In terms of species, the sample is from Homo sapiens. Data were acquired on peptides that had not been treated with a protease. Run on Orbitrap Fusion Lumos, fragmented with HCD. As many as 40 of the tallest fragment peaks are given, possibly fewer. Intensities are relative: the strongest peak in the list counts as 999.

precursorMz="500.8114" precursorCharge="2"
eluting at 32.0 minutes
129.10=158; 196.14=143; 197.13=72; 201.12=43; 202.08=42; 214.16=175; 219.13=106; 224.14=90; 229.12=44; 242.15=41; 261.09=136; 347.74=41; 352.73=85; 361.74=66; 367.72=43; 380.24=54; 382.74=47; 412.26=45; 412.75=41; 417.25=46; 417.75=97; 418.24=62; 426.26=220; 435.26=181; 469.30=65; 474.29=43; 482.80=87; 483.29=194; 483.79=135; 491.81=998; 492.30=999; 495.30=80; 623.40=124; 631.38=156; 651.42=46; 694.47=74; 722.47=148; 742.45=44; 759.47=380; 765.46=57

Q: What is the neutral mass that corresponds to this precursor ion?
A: 999.608 Da, found by subtracting 1.00728 from the m/z and multiplying the difference by 2.

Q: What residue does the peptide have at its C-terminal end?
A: L/I = leucine or isoleucine.

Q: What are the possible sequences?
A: QIKGKINSI (98%)

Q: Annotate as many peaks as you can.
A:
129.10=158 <?>; 196.14=143 <?>; 197.13=72 <?>; 201.12=43 <y2-H2O>; 202.08=42 <int NS>; 214.16=175 <a2>; 219.13=106 <y2>; 224.14=90 <b2-H2O>; 229.12=44 <?>; 242.15=41 <b2>; 261.09=136 <?>; 347.74=41 <?>; 352.73=85 <?>; 361.74=66 <?>; 367.72=43 <?>; 380.24=54 <y7^2+>; 382.74=47 <b7-H2O^2+>; 412.26=45 <?>; 412.75=41 <?>; 417.25=46 <?>; 417.75=97 <?>; 418.24=62 <?>; 426.26=220 <b8-H2O^2+>; 435.26=181 <b8^2+>; 469.30=65 <?>; 474.29=43 <?>; 482.80=87 <?>; 483.29=194 <?>; 483.79=135 <?>; 491.81=998 <precursor-H2O^2+>; 492.30=999 <precursor-NH3^2+>; 495.30=80 <?>; 623.40=124 <?>; 631.38=156 <y6>; 651.42=46 <b6-NH3>; 694.47=74 <?>; 722.47=148 <?>; 742.45=44 <y7-NH3>; 759.47=380 <y7>; 765.46=57 <b7-NH3>

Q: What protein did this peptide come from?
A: Adenylyl cyclase-associated protein 1 (CAP1, Q01518), residues 362 to 370.